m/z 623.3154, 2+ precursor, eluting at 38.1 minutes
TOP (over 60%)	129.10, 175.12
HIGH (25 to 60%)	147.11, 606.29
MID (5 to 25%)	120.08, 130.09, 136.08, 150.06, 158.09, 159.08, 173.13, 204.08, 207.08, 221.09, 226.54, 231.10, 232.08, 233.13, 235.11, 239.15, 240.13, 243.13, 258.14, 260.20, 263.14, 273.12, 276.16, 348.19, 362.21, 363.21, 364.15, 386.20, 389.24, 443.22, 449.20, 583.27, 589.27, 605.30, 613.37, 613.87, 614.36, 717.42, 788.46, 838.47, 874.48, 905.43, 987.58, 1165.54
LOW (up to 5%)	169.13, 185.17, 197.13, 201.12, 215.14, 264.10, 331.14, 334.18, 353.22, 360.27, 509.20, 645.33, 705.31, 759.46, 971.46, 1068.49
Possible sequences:
1. GKLQNPVTGSGGM 0.80
2. something else 0.20
Assignments:
y1+	150.06
y2+	207.08
b8+	838.47
y6+	509.20
y3+	264.10

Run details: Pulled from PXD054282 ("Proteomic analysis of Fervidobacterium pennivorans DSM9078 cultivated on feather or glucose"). Derived from Fervidobacterium pennivorans DSM 9078. The study asks which enzymes the thermophilic anaerobe Fervidobacterium pennivorans DSM 9078 uses to degrade chicken feather keratin. Cells were grown with feather or glucose as the sole carbon source, and both the cellular proteome and the exoproteome were analysed by label-free shotgun proteomics. The sample: strain: DSM 9078; genome: CP003260. Protease: trypsin. Mass spectrometer used: Orbitrap Exploris 480.